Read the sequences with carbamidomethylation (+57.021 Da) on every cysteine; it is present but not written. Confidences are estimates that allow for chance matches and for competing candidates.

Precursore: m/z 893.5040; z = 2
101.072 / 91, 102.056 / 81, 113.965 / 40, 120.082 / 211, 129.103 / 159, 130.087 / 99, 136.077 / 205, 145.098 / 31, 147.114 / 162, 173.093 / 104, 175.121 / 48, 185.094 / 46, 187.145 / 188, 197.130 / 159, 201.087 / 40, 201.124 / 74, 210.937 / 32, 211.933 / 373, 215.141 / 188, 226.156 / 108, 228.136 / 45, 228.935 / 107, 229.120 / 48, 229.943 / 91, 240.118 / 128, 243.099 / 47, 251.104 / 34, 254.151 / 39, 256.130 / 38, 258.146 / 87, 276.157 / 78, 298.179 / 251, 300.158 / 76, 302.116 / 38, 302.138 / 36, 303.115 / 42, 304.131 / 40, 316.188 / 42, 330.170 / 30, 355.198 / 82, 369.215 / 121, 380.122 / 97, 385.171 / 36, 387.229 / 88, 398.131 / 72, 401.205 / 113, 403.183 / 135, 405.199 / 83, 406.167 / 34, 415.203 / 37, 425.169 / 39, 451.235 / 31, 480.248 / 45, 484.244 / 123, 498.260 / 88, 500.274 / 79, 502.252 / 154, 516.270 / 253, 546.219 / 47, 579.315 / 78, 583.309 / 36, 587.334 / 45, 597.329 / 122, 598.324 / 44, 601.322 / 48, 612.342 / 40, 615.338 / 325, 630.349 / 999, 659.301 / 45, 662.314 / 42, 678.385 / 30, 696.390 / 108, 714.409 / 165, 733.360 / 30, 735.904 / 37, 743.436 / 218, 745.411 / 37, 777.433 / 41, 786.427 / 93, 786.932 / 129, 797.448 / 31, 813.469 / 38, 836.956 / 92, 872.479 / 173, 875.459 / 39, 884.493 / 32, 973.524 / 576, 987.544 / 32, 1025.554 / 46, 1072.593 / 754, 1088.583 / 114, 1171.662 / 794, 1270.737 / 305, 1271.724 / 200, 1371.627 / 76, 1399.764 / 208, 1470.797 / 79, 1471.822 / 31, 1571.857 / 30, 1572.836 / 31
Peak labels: 147.114 -> y1, 276.157 -> y2, 405.199 -> y3, 630.349 -> y5, 743.436 -> y6, 872.479 -> y7, 973.524 -> y8, 1072.593 -> y9, 1171.662 -> y10, 1270.737 -> y11, 1399.764 -> y12, 1470.797 -> y13, 735.904 -> y13²⁺, 1571.857 -> y14, 786.427 -> y14²⁺, 836.956 -> y15²⁺, 215.141 -> b2, 316.188 -> b3, 387.229 -> b4, 516.270 -> b5, 615.338 -> b6, 714.409 -> b7, 813.469 -> b8, 129.103 -> y1-H2O, 130.087 -> y1-NH3, 258.146 -> y2-H2O, 612.342 -> y5-H2O, 777.433 -> y14-H2O²⁺, 197.130 -> b2-H2O, 298.179 -> b3-H2O, 369.215 -> b4-H2O, 498.260 -> b5-H2O, 597.329 -> b6-H2O, 696.390 -> b7-H2O, 1025.554 -> b10-H2O, 187.145 -> a2, 884.493 -> parent-H2O²⁺, 145.098 -> internal TA-CO, 173.093 -> internal TA, 201.087 -> internal AE, 201.124 -> internal VT, 226.156 -> internal PK, 229.120 -> internal EV, 300.158 -> internal AEV, 302.138 -> internal TAE, 330.170 -> internal VTE, 355.198 -> internal PKE, 401.205 -> internal TAEV, 403.183 -> internal TTAE, 484.244 -> internal PKEE, 102.056 -> imm(E), 786.932 -> y14²⁺+i
Candidates, best first: {"LTTAEVVVTEIPKEEK": 0.99}
Modified residues: none
Monoisotopic mass: 1784.9771 Da
Error: +9.1 ppm
Share of listed intensity explained: 72%
Bonds covered: 14 of 15
Stretches of unproven order: P12-K13

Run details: Species: Homo sapiens. Recorded for this sample: material: cell line; strain: TYKNU. Fragmented using HCD.